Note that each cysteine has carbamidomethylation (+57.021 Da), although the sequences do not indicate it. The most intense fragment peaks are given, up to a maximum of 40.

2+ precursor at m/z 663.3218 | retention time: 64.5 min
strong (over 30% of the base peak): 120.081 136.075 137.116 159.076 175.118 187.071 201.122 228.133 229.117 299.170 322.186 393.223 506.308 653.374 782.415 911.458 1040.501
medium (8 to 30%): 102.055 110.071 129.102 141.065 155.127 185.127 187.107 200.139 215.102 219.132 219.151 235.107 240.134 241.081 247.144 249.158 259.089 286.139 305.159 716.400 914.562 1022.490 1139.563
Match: ADVEEEFLAFR
Probability correct: 99%
Other candidates: none
Modifications: none
Chemical formula: C60H88N14O20
Calculated mass: 1324.6299 Da
Precursor error: -0.7 ppm
Bond coverage: 9 of 10
Protein match: Proliferation marker protein Ki-67 (MKI67, P46013)
Protein's organism: Homo sapiens
Neutral mass: 1324.629 Da
Residues the ladder does not order: A1-D2
Assigned peaks:
immonium E 102.055
immonium F 120.081
a2 159.076
y1 175.118
LA internal 185.127
b2 187.071
DV-CO internal 187.107
VE-CO internal 201.122
DV internal 215.102
VE internal 229.117
b3 286.139
y2-NH3 305.159
y2 322.186
y3 393.223
y4 506.308
y5 653.374
y6 782.415
y7 911.458
y8-H2O 1022.490
y8 1040.501
y9 1139.563

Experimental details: The sample analysed here came from Homo sapiens. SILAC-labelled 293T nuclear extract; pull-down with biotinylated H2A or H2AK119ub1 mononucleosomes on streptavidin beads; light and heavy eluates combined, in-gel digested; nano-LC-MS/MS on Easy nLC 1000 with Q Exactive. The sample: strain: HEK293T; material: nuclear extract pull-down; extract: mononucleosome pull-down, in-gel digest; bait: H2AK119ub1 mononucleosome and unmodified H2A mononucleosome mixed. Protease used: trypsin. Run on Q Exactive, fragmented with HCD.